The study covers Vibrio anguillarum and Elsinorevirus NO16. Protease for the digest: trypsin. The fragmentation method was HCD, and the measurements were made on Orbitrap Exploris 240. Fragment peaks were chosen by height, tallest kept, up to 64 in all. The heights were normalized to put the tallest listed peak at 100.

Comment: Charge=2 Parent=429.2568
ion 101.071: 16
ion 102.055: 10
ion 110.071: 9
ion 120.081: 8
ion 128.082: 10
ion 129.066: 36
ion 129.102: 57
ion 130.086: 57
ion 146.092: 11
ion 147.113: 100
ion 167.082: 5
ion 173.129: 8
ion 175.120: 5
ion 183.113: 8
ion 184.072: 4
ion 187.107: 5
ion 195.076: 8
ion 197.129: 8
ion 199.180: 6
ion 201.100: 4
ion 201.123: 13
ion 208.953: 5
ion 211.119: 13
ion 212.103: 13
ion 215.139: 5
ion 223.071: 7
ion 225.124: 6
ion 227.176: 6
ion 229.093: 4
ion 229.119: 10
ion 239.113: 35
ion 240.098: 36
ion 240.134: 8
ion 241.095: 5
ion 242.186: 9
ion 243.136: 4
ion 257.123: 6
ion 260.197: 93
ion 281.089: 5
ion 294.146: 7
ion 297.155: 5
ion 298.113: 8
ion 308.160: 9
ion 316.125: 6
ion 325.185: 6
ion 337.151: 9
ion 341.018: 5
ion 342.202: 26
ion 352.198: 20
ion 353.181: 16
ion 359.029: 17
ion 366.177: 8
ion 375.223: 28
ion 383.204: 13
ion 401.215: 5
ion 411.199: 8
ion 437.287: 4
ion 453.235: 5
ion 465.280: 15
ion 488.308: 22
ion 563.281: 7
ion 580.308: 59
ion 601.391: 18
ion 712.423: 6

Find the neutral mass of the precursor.
856.499 Da; that is (m/z − 1.00728) times 2.

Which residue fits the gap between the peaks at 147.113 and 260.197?
Here the gap is 113.084, a match for leucine or isoleucine (L/I) with its residue mass of 113.084.

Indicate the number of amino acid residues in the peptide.
Its length is 7 residues.

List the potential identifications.
QQLLDIK
Confidence: 99%

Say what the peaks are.
147.113: y1, 260.197: y2, 580.308: b5-H2O, 129.102: y1-H2O, 130.086: y1-NH3, 240.098: b2-NH3, 239.113: b2-H2O, 375.223: y3, 342.202: internal LLD, 488.308: y4, 352.198: b3-H2O, 601.391: y5, 101.071: a1, 353.181: b3-NH3, 465.280: b4-H2O, 201.123: internal LD-CO, 229.119: internal LD, 242.186: y2-H2O, 712.423: y6-NH3, 257.123: b2, 227.176: internal LL, 199.180: internal LL-CO

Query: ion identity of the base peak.
m/z 147.113 = y1; the last residue (K), charge 1+.

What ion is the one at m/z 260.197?
The ion y2 accounts for m/z 260.197: the last 2 residues (IK), charge 1+.

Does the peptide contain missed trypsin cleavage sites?
No site was missed.